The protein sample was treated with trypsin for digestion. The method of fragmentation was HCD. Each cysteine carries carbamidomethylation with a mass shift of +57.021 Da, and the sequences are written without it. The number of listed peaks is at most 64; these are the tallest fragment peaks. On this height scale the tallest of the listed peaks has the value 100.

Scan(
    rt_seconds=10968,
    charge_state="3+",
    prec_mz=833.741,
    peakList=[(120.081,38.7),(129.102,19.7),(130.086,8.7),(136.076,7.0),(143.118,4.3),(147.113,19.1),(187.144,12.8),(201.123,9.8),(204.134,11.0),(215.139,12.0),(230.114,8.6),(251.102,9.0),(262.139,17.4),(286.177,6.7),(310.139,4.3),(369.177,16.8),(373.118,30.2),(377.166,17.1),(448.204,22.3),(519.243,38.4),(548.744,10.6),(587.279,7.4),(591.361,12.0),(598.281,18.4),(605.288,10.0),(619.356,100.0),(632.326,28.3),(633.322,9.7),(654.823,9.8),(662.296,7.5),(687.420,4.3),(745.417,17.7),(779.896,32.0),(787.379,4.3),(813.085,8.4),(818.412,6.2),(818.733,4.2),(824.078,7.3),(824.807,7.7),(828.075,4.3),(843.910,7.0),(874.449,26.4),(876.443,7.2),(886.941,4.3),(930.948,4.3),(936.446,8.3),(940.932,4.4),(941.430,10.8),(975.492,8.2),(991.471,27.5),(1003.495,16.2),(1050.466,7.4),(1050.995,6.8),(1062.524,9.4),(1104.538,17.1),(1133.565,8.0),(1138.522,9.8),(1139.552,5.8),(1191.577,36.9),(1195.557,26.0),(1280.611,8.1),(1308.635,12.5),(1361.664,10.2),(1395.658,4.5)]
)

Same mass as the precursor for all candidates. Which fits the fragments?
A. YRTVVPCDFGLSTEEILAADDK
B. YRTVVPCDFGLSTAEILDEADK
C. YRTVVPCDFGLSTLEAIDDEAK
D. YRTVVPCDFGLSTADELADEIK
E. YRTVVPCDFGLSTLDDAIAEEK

Final answer: A, YRTVVPCDFGLSTEEILAADDK. Ion matches (b and y): 22 for A, 16 for B, 15 for C, 15 for D and 15 for E.

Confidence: 0.99
Annotation:
| m/z | ion |
|---|---|
| 619.356 | b5 |
| 120.081 | imm F |
| 519.243 | y5 |
| 1191.577 | y11 |
| 373.118 | internal-PCD |
| 632.326 | y6 |
| 991.471 | b8 |
| 874.449 | y8 |
| 1195.557 | b10 |
| 448.204 | y4 |
| 129.102 | y1-H2O |
| 147.113 | y1 |
| 598.281 | b10^2 |
| 745.417 | y7 |
| 262.139 | y2 |
| 377.166 | y3 |
| 1104.538 | y10 |
| 1003.495 | y9 |
| 1308.635 | b11 |
| 591.361 | a5 |
| 1361.664 | y13 |
| 201.123 | internal-TV |
| 1138.522 | b9 |
| 654.823 | b11^2 |
| 130.086 | y1-NH3 |
| 587.279 | y11-H2O^2 |
| 876.443 | b7 |
| 136.076 | imm Y |
| 1395.658 | b12 |
| 940.932 | y17^2 |
| 828.075 | precursor-NH3^3 |